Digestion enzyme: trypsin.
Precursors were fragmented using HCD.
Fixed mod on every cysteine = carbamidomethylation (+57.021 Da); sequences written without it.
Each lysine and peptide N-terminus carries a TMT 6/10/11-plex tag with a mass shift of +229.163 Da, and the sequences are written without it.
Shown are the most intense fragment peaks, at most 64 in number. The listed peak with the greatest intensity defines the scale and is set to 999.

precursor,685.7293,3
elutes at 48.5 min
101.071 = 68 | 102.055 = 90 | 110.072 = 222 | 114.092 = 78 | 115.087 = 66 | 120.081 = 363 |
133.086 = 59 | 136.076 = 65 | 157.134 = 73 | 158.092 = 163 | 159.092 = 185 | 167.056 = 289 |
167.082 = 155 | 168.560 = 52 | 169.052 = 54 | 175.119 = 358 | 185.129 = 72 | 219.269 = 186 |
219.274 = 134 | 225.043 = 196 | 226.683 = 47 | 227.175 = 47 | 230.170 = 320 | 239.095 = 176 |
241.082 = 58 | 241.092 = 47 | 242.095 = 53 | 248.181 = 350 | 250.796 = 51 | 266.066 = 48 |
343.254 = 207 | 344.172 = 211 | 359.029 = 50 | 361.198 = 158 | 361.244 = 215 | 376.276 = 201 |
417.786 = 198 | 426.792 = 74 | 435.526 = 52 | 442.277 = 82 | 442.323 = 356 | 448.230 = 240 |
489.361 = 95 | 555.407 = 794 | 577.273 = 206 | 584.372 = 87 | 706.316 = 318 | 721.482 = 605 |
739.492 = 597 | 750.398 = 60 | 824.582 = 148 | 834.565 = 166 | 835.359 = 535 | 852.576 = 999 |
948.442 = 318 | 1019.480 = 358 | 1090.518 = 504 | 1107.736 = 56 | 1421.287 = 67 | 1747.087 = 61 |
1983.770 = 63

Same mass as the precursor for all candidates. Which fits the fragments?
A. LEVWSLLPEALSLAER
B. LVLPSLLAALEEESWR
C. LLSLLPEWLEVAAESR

Candidate B.

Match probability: 99%
Assignments: 175.119 is y1, 361.198 is y2, 448.230 is y3, 577.273 is y4, 706.316 is y5, 835.359 is y6, 948.442 is y7, 1019.480 is y8, 1090.518 is y9, 343.254 is b1, 442.323 is b2, 555.407 is b3, 739.492 is b5, 852.576 is b6, 1107.736 is b9, 158.092 is y1-NH3, 344.172 is y2-NH3, 721.482 is b5-H2O, 834.565 is b6-H2O, 824.582 is a6, 157.134 is int(LA-CO), 185.129 is int(LA), 227.175 is int(LL), 102.055 is Imm-E, 159.092 is Imm-W, 230.170 is tag ion